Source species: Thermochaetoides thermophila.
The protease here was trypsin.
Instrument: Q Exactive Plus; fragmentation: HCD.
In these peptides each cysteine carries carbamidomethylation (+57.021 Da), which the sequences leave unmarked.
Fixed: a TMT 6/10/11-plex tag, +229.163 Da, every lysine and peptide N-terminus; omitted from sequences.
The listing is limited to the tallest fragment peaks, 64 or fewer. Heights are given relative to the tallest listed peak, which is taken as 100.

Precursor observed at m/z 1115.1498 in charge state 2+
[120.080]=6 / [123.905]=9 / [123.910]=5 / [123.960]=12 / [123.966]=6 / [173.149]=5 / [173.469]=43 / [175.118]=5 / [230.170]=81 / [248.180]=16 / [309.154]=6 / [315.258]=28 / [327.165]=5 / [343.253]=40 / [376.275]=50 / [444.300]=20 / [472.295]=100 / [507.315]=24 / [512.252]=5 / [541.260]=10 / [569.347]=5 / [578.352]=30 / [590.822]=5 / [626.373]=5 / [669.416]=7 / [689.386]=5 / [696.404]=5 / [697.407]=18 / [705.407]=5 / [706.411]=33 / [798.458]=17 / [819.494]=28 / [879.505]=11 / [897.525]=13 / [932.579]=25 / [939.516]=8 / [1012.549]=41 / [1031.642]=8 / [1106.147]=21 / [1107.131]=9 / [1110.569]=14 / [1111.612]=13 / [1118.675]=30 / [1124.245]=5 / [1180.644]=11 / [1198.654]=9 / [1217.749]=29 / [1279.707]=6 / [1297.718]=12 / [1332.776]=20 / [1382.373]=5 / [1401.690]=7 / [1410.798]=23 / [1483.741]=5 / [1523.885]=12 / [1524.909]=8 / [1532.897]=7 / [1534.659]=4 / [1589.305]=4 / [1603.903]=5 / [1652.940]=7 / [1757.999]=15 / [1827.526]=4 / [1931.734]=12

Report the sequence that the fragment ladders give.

Precursor (2+) at m/z 1115.1498: neutral mass 2228.285 Da.

With water plus a proton (19.018) as the starting point, the y ladder from the C-terminus reads:
y1 376.275: +357.257 = K(+229.16)
y2 507.315: +131.040 = M
y3 578.352: +71.037 = A
y4 706.411: +128.059 = Q
y5 819.494: +113.083 = L/I
y6 932.579: +113.085 = L/I
y7 1031.642: +99.063 = V
y8 1118.675: +87.033 = S
y9 1217.749: +99.074 = V
y10 1332.776: +115.027 = D
y12 1532.897: +200.121 = perhaps L/I + S, or T + V (order unknown)
y ion 1757.999: +225.102 = perhaps P + Q (order unknown)
Whole peptide (MH+) minus the last y ion: 471.29 = perhaps E + L/I, after taking off the terminal +229.16 (order unknown)

b series | from N-terminus | start H+ (1.007):
b1 343.253: +342.246 = L/I with the terminal +229.16
b2 472.295: +129.042 = E
b3 569.347: +97.052 = P
b4 626.373: +57.026 = G
b5 697.407: +71.034 = A
b6 798.458: +101.051 = T
b7 897.525: +99.067 = V
b8 1012.549: +115.024 = D
b9 1111.612: +99.063 = V
b10 1198.654: +87.042 = S
b11 1297.718: +99.064 = V
b12 1410.798: +113.080 = L/I
b13 1523.885: +113.087 = L/I

matched_peptide = IEPGATVDVSVLLQAMK; calculated_mass = 2228.286 Da. The steps do not tell L from I, so the letters chosen there are not shown by the ladders.

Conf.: confident, 99%
Fragment ions:
cleaved tag 230.170
a(1) 315.258
int. PGAT 327.165
b(1) 343.253
y(1) 376.275
a(2) 444.300
b(2) 472.295
y(2) 507.315
int. PGATVD 541.260
b(3) 569.347
y(3) 578.352
b(4) 626.373
a(5) 669.416
y(4)-NH3 689.386
b(5) 697.407
y(4) 706.411
b(6) 798.458
y(5) 819.494
y(15)^2+ 879.505
b(7) 897.525
y(6) 932.579
b(8) 1012.549
y(7) 1031.642
precursor-H2O^2+ 1106.147
b(9) 1111.612
y(8) 1118.675
b(10)-H2O 1180.644
b(10) 1198.654
y(9) 1217.749
b(11)-H2O 1279.707
b(11) 1297.718
y(10) 1332.776
b(12) 1410.798
b(13) 1523.885
y(12) 1532.897
y(15) 1757.999